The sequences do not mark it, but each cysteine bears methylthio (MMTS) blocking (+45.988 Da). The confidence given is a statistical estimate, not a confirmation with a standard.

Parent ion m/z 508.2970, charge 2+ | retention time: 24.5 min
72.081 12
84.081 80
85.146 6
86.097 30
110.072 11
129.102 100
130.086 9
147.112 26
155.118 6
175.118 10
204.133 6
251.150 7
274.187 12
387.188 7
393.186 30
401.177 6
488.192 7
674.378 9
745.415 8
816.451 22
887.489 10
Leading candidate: KAAAGAGSAALK [90%]
PTMs: none | Elemental formula: C43H78N14O14 | Precursor error: -2.7 ppm | Source protein: DNA-directed RNA polymerase III subunit RPC1 (RPO31, P04051) | Position in protein: 166-177 | Observed mass: 1014.579 Da | Order taken from the database: G5-L11
Matched peaks: {"129.102": "y1-H2O", "84.081": "K-NH3 immonium", "86.097": "L/I immonium", "147.112": "y1", "816.451": "y10", "887.489": "y11", "674.378": "y8", "130.086": "y1-NH3", "745.415": "y9"}

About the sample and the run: Biological source: Saccharomyces cerevisiae. Sample conditions: material: whole cell lysate, affinity pulldown eluate; medium: YPD; time: mid-exponential phase. Peptides were generated by digestion with trypsin. Measurements were performed with Q Exactive as the instrument.